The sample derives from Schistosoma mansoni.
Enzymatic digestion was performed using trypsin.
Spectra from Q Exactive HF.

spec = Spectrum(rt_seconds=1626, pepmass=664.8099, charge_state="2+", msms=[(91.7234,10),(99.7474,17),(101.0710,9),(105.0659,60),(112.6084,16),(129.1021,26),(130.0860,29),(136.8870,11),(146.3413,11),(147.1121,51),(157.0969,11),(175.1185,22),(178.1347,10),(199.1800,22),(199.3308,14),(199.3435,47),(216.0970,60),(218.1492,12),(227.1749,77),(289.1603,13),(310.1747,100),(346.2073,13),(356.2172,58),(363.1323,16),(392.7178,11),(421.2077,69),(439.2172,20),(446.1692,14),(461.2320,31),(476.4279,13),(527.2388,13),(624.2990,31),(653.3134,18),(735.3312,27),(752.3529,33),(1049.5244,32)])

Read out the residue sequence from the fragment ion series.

The uncharged mass of the precursor at m/z 664.8099 (2+) is 1327.605 Da.

y fragments, read from the C-terminus, starting with one water and one proton (19.018):
y1 147.1121: +128.0943 = K
y2 218.1492: +71.0371 = A
y3 346.2073: +128.0581 = Q
y4 461.2320: +115.0247 = D
y5 624.2990: +163.0670 = Y
y6 752.3529: +128.0539 = Q
Mass difference, last y ion to MH+: 576.26 = an unassigned stretch

The b series is read from the N-terminus and starts from a proton (1.007):
b2 216.0970: +215.0897 = a gap (could be N + T, or Q + S, in either order)
b3 363.1323: +147.0353 = M(+15.99)

Across the two ladders, b 363.1323 to the complement of y 752.3529: 214.13 = a gap (could be L/I + T, in either order)

These steps get as far as (215.0897 Da)M(ox)(214.13 Da)QYDQAK, leaving the gaps open.

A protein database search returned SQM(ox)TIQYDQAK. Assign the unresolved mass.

The gap of 215.0897 is SQ, calculated 215.091.
The gap of 214.13 is TI, calculated 214.132.
The peptide's calculated mass is 1327.608 Da.

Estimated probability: 99%
Assigned peaks:
147.11: y1
218.15: y2
346.21: y3
461.23: y4
624.30: y5
752.35: y6
216.10: b2
363.13: b3
129.10: y1-18
130.09: y1-17
735.33: y6-17
1049.52: y9-64
446.17: b4-18
101.07: imm(Q)